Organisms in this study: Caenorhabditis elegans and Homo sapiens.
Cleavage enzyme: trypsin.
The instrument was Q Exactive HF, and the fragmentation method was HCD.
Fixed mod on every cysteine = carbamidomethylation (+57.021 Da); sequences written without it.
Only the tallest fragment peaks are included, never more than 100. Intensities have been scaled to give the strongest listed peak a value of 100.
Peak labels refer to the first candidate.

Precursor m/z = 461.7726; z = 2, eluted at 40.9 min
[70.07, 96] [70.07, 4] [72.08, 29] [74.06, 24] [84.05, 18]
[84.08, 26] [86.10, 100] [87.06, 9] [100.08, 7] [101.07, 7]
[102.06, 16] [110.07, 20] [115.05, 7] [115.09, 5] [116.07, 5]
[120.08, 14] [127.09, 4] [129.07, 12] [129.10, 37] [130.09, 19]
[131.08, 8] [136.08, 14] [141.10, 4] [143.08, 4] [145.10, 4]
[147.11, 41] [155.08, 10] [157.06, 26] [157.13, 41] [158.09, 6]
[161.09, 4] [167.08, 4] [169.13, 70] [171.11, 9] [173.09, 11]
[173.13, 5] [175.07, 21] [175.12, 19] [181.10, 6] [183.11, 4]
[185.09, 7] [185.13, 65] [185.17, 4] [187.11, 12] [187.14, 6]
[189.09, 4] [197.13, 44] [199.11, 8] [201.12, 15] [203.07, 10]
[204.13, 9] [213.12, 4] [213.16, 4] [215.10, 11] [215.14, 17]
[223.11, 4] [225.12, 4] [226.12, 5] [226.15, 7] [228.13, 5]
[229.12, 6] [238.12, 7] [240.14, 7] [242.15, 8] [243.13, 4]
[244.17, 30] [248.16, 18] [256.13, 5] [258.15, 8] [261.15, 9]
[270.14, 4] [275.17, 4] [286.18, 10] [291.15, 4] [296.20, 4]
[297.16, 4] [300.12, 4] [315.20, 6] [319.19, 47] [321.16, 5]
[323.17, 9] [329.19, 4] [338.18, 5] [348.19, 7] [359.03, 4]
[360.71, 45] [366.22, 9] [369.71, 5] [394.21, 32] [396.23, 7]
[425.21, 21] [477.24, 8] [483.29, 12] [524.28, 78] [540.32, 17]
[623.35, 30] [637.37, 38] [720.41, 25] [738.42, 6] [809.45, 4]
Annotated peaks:
ion	m/z
y1	147.11
y2	244.17
y3	315.20
y5	483.29
y5^2+	242.15
y6	540.32
y7	637.37
y7^2+	319.19
y8	738.42
y8^2+	369.71
y9	809.45
b2	185.13
b3	286.18
y1-18	129.10
y1-17	130.09
y2-18	226.15
y8-18	720.41
y8-18^2+	360.71
y9-18^2+	396.23
a2	157.13
internal-GPA	226.12
internal-TPG-18	238.12
internal-PAA	240.14
internal-TPG	256.13
internal-ATP	270.14
internal-GPAA	297.16
internal-PGPA	323.17
internal-PGPAA	394.21
imm. P	70.07
imm. T	74.06
imm. K-17	84.08
imm. L/I	86.10
Rank 1: LATPGPAAPK
Confidence in the match: 99%
Also possible: -
Modified residues: none | Molecular formula: C42H71N11O12 | Calculated mass: 921.5284 Da | Matched intensity: 50% | Backbone bonds with an ion: 8 of 9 | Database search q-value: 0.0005 | From protein: Uncharacterized protein (CELE_R02D5.7, O62323) | Position in protein: 73-82 | Measured neutral mass: 921.531 Da | Order not fixed by the main ion series: P6-A7
Probably co-isolated: SDPVVSYR (2+, m/z 461.74): y1 175.12, b2 203.07, b3 300.12, y2 338.18, y3 425.21, y4 524.28, y5 623.35